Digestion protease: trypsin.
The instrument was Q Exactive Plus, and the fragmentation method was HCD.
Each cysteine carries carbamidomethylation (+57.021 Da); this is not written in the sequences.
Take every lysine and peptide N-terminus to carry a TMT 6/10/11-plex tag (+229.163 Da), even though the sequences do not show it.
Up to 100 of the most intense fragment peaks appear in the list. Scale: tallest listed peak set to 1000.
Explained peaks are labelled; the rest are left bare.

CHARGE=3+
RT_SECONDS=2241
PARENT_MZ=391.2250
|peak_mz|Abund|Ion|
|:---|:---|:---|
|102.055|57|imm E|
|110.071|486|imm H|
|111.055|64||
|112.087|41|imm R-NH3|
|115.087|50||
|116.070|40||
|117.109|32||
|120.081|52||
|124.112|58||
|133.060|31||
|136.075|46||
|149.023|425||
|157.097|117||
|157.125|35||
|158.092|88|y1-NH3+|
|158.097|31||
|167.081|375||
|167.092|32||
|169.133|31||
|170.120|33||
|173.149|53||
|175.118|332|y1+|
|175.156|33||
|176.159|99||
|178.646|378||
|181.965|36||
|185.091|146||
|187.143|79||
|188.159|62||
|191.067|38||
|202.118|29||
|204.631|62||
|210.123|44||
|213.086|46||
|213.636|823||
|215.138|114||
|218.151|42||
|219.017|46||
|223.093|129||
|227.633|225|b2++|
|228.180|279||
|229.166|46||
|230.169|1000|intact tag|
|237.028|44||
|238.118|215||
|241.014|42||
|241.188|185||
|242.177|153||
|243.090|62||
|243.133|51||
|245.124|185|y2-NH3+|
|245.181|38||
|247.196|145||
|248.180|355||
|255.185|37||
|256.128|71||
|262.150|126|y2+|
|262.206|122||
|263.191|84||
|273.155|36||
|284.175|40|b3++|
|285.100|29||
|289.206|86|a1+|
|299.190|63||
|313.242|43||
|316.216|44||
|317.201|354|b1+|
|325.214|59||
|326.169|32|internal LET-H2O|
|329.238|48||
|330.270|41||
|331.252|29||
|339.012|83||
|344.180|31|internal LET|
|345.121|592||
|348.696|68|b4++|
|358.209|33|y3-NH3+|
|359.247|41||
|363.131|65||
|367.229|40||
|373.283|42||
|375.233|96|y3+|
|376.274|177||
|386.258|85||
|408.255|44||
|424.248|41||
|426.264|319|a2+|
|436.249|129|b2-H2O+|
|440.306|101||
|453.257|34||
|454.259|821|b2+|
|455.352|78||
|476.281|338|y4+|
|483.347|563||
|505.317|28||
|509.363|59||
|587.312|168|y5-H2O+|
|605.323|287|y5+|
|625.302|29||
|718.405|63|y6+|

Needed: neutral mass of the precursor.
(m/z − 1.00728) × 3 = 1170.653 Da.

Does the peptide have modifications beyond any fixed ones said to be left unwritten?
None.

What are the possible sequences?
- SHLETLSR: confident, 99%

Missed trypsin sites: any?
There are none.